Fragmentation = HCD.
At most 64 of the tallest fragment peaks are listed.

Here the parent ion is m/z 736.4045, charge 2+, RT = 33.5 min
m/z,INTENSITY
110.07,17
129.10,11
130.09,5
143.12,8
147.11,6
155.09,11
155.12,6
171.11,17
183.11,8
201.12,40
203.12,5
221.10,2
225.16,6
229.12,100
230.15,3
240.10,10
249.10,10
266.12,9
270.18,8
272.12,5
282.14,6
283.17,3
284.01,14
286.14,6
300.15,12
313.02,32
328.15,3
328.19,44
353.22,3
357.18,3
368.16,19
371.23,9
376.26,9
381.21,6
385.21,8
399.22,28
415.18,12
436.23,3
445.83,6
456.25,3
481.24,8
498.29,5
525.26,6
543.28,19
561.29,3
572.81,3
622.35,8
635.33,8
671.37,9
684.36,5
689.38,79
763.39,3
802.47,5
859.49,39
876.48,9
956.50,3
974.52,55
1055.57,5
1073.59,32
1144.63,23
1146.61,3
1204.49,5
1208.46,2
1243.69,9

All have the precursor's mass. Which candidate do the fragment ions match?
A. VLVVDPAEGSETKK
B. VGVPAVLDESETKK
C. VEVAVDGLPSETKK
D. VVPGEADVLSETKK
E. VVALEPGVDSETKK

Answer: C
b and y ion matches: 2 for A, 3 for B, 15 for C, 3 for D and 3 for E.

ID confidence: 99%
Annotation:
147.11: y1
376.26: y3
689.38: y6
802.47: y7
859.49: y8
974.52: y9
1073.59: y10
1144.63: y11
572.81: y11++
1243.69: y12
622.35: y12++
229.12: b2
328.19: b3
399.22: b4
498.29: b5
129.10: y1-H2O
130.09: y1-NH3
671.37: y6-H2O
956.50: y9-H2O
1055.57: y10-H2O
381.21: b4-H2O
201.12: a2
371.23: a4
143.12: VA-CO internal
171.11: VA internal
230.15: TK internal
270.18: VAV internal
272.12: VDG internal
282.14: EVA-H2O internal
286.14: AVD internal
300.15: EVA internal
385.21: VAVD internal
415.18: PSET internal
543.28: PSETK internal